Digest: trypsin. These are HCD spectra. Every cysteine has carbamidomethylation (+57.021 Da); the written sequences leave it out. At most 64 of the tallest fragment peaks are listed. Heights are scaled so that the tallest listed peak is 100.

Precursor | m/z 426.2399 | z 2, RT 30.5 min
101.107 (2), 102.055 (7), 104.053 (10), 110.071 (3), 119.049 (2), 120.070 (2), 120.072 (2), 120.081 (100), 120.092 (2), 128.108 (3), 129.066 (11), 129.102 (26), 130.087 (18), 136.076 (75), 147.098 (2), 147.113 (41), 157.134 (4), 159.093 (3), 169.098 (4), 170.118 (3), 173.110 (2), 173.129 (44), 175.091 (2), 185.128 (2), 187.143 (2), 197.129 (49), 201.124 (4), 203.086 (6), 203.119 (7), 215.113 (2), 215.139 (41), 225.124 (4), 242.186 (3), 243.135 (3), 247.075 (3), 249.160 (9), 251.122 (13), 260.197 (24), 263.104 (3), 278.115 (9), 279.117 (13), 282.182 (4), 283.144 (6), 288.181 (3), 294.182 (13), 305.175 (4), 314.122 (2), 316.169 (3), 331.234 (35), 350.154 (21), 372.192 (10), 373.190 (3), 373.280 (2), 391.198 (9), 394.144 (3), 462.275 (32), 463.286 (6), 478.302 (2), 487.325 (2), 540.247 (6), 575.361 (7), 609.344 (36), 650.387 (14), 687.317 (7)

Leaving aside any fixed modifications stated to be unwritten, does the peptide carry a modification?
None.

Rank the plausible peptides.
EIFMALK (99%)

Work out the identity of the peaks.
imm. F	120.081
a2	215.139
y1	147.113
y5	609.344
y3	331.234
y4	462.275
y1-H2O	129.102
y2	260.197
internal FMA	350.154
y1-NH3	130.087
internal FM-CO	251.122
internal FM	279.117
b3-H2O	372.192
imm. M	104.053
a1	102.055
internal MA	203.086
b2-H2O	225.124
y5^2	305.175
internal AL-CO	157.134
y2-H2O	242.186
internal MAL	316.169
b2	243.135
internal MA-CO	175.091
internal AL	185.128
imm. K	101.107

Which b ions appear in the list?
b2.

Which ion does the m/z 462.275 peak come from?
What appears at m/z 462.275 is y4, namely the last 4 residues (MALK), charge 1+.

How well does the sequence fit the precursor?
By calculation the m/z is 426.2384, which means an error of +3.5 ppm.